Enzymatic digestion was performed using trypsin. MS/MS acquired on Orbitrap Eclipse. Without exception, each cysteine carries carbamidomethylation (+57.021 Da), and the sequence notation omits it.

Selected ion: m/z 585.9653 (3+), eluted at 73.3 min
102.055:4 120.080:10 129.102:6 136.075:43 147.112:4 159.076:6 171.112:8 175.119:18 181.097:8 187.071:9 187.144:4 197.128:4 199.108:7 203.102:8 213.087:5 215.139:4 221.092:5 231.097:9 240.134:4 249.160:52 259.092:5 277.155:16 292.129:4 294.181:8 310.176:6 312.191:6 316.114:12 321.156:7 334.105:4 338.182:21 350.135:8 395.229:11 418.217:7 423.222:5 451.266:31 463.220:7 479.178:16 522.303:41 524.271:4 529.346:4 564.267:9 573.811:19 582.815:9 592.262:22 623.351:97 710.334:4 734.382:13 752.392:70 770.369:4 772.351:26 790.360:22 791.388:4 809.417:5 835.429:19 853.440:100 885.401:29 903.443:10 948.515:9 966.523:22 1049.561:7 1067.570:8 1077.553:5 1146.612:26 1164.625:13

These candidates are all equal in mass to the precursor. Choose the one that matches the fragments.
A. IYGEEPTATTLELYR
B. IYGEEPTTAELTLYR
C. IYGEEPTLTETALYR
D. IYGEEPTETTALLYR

IYGEEPTLTETALYR, listed as C. Ion types: b and y; matched: 11 for A, 11 for B, 16 for C and 11 for D.

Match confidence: secure
Marked peaks: y_7 (853.440); y_5 (623.351); y_6 (752.392); a_2 (249.160); imm(Y) (136.075); y_4 (522.303); y_3 (451.266); y_10-18 (1146.612); b_7-18 (772.351); b_5 (592.262); y_8 (966.523); b_7 (790.360); y_2 (338.182); y_7-18 (835.429); y_10-18^2 (573.811); y_1 (175.119); b_2 (277.155); YGEE internal (479.178); y_10 (1164.625); y_6-18 (734.382); GEE internal (316.114); b_8 (903.443); y_10^2 (582.815); y_8-18 (948.515); GE internal (187.071); TE internal (231.097); a_5 (564.267); TE-28 internal (203.102); YGE internal (350.135); y_9 (1067.570); PT-18 internal (181.097); PT-28 internal (171.112); PTL-18 internal (294.181); y_2-17 (321.156); b_4 (463.220); y_7-18^2 (418.217); y_9-18 (1049.561); PT internal (199.108); GE-28 internal (159.076); PTL internal (312.191); EE internal (259.092); YG internal (221.092); TE-18 internal (213.087); TL internal (215.139); TL-28 internal (187.144); imm(E) (102.055); TL-18 internal (197.128)